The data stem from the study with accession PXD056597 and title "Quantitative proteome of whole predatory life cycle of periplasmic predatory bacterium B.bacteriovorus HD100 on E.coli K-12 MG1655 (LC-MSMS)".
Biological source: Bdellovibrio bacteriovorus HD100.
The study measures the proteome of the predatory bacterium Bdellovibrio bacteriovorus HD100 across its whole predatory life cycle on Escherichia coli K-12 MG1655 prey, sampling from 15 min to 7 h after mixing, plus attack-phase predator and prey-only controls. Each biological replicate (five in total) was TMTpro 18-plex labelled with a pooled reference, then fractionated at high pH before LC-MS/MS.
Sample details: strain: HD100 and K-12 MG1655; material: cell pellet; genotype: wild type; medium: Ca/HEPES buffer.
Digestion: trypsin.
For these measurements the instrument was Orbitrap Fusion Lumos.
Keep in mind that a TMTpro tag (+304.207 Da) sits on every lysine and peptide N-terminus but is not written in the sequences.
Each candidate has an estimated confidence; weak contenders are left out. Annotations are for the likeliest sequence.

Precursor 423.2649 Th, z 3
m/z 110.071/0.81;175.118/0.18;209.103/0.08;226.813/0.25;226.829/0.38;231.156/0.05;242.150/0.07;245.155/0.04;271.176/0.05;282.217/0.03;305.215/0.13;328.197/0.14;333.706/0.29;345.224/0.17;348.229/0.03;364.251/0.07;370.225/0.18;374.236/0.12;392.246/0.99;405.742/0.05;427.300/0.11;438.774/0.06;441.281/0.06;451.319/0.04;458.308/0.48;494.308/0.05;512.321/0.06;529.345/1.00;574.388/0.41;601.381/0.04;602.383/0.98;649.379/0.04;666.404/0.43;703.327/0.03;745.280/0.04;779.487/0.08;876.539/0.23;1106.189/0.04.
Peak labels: 175.118 is y1 +R; 345.224 is y3 +GL; 458.308 is y4 +L; 529.345 is y5 +A; 666.404 is y6 +H; 333.706 is y6 2+; 779.487 is y7 +L; 876.539 is y8 +P; 438.774 is y8 2+; 392.246 is b1 +S; 602.383 is b3 +PL; 370.225 is b4 2+ +H; 405.742 is b5 2+ +A; 271.176 is y2-NH3; 328.197 is y3-NH3; 441.281 is y4-NH3; 512.321 is y5-NH3; 649.379 is y6-NH3; 364.251 is a1; 574.388 is a3; 209.103 is int(HA); 242.150 is int(ALG); 110.071 is Imm-H; 305.215 is tag ion
Peptide call: SPLHALGLR (confident)
Mods: only the fixed ones; Calculated monoisotopic mass: 1266.7733 Da; Share of listed intensity explained: 85%; Species: Bdellovibrio bacteriovorus; Neutral mass: 1266.773 Da; Order not shown by the fragments: G7-L8